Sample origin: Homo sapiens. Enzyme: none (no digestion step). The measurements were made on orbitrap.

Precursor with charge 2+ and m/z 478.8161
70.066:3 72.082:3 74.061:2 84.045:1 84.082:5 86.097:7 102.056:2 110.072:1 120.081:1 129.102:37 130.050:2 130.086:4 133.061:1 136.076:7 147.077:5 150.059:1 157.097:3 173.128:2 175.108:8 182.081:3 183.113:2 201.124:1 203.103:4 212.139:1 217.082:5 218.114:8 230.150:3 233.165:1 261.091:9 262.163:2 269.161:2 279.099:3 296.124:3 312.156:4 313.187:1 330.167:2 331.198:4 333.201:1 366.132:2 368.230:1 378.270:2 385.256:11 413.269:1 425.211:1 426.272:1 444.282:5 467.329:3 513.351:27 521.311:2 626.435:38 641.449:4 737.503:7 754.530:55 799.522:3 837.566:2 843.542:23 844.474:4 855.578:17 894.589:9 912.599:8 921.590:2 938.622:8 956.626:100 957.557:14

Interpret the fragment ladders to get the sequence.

For precursor m/z 478.8161 and charge 2+: neutral mass 955.618 Da.

y ions, from the C-terminus, starting at water plus a proton (19.018):
y(n) 385.256: +366.238 = a gap, left open
y(n) 513.351: +128.095 = K
y(n) 626.435: +113.084 = L/I
y(n) 754.530: +128.095 = K
y(n) 855.578: +101.048 = T
Subtracting the last y ion from MH+: 101.05 = T

b ladder, starting at 1.007 for a proton, read from the N-terminus:
b2 203.103: +202.096 = perhaps A + M, or C + V, or T + T (order unknown)
b3 331.198: +128.095 = K
b4 444.282: +113.084 = L/I

From these steps alone: TTKLK(366.238 Da). L = Leu or Ile.

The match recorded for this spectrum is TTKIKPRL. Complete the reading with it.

PRL accounts for the 366.238 gap (calc. 366.238).
Total: 955.618 Da calculated, 955.618 Da from the precursor.

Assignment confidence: highly likely
Matched peaks: 70.07 = imm. P | 74.06 = a1 | 84.08 = imm. K-NH3 | 86.10 = imm. L/I | 175.11 = a2 | 203.10 = b2 | 313.19 = b3-H2O | 331.20 = b3 | 368.23 = y3-NH3 | 385.26 = y3 | 413.27 = b7²⁺ | 426.27 = b4-H2O | 444.28 = b4 | 513.35 = y4 | 626.44 = y5 | 737.50 = y6-NH3 | 754.53 = y6 | 837.57 = y7-H2O | 855.58 = y7 | 956.63 = parent